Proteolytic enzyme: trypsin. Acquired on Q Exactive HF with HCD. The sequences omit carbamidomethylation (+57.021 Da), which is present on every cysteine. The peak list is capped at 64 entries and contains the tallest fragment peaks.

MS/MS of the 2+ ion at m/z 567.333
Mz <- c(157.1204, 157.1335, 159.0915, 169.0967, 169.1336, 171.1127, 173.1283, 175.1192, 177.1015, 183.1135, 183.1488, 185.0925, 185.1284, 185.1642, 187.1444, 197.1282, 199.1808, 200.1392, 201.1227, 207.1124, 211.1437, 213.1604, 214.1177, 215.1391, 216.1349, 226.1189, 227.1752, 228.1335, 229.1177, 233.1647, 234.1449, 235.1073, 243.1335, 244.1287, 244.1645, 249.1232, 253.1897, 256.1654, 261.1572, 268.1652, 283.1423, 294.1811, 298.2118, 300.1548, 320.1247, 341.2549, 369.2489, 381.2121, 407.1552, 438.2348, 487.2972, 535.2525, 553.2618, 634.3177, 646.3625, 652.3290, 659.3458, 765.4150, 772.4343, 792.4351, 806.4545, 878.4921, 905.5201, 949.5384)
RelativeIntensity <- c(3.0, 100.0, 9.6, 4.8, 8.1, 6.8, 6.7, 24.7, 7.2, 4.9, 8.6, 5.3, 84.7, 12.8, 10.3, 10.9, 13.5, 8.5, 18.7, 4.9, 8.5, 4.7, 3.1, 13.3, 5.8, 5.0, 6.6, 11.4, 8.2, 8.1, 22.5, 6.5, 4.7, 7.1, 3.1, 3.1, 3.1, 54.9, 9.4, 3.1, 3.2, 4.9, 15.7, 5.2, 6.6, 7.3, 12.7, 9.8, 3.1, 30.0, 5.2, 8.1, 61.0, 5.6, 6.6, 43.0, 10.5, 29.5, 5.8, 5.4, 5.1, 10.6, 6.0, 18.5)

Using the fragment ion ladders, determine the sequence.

Precursor at m/z 567.333 and 2+, hence neutral mass 1132.651 Da.

Starting from water plus a proton (19.018), the y series reads from the C-terminus:
y2 234.1449: +215.1271 = a gap that could be K + S
y3 381.2121: +147.0672 = F
y4 438.2348: +57.0227 = G
y5 553.2618: +115.0270 = possibly D
y6 652.3290: +99.0672 = V
y7 765.4150: +113.0860 = L/I
y8 878.4921: +113.0771 = L/I
y9 949.5384: +71.0463 = A
Gap between the last y ion and the whole peptide (MH+): 184.12 = a gap that could be A + L/I

b fragments, read from the N-terminus, starting with one proton (1.007):
b2 185.1284: +184.1211 = a gap that could be A + L/I
b3 256.1654: +71.0370 = A
b4 369.2489: +113.0835 = L/I

Partial sequence: [184.1211 Da]ALLV[115.0270 Da]GF[215.1271 Da]. Read L as L or I.

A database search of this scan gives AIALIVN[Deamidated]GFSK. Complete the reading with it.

184.1211 Da is AI, whose residues add up to 184.121.
115.0270 Da is N[Deamidated], whose residues add up to 115.027.
215.1271 Da is SK, whose residues add up to 215.127.
Peptide mass: 1132.649 Da (calculated).

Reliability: 99%
Ions assigned: {"157.1335": "a2", "185.1284": "b2", "185.1642": "internal IV-CO", "199.1808": "internal LI-CO", "207.1124": "internal FS-CO", "213.1604": "internal IV", "216.1349": "y2-H2O", "227.1752": "internal LI", "234.1449": "y2", "235.1073": "internal FS", "256.1654": "b3", "298.2118": "internal IAL", "320.1247": "internal N[Deamidated]GF", "341.2549": "a4", "369.2489": "b4", "381.2121": "y3", "407.1552": "internal N[Deamidated]GFS", "438.2348": "y4", "535.2525": "y5-H2O", "553.2618": "y5", "634.3177": "y6-H2O", "652.3290": "y6", "765.4150": "y7", "878.4921": "y8", "949.5384": "y9"}